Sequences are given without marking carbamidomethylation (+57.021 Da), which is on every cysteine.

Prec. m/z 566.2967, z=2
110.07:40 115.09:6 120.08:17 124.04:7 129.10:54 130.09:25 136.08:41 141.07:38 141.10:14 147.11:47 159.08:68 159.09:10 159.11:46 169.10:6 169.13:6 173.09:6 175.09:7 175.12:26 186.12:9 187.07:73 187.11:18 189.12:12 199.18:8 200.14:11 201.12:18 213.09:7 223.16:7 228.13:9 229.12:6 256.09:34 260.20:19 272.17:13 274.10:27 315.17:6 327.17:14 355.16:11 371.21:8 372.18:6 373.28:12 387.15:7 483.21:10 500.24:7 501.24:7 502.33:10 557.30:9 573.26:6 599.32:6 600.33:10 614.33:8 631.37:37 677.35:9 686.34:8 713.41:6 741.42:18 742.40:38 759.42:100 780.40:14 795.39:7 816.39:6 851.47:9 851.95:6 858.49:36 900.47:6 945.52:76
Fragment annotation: y1-H2O = 129.10 | y1-NH3 = 130.09 | y1 = 147.11 | a2 = 159.08 | b2 = 187.07 | int VQ-CO = 200.14 | int VQ = 228.13 | b3-H2O = 256.09 | y2 = 260.20 | b3 = 274.10 | int SVQ = 315.17 | b4-H2O = 355.16 | y6-H2O++ = 371.21 | y3 = 373.28 | int QEE = 387.15 | int QEEL = 500.24 | y4 = 502.33 | y5 = 631.37 | y6-H2O = 741.42 | y6-NH3 = 742.40 | y6 = 759.42 | y7 = 858.49 | y8 = 945.52
Top hit: GESVQEELLK (99%)
Molecular formula: C48H82N12O19; Error: -2.7 ppm; Explained intensity: 59%; Bonds covered: 8 of 9; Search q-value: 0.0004; Taxon: Mus musculus

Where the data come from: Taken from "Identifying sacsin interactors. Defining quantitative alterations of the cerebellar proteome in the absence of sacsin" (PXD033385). Species listed for the study: Homo sapiens and Mus musculus. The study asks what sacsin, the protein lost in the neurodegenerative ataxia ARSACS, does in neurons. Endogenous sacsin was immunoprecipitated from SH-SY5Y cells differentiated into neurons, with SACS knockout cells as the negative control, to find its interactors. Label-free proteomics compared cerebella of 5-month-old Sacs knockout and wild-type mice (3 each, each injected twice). Experimental condition: strain: C57BL/6; material: cerebellum; genotype: Sacs knockout; extract: whole tissue lysate (8 M urea); method: Orbitrap Exploris 480. Proteins were digested with trypsin. Fragmentation = HCD.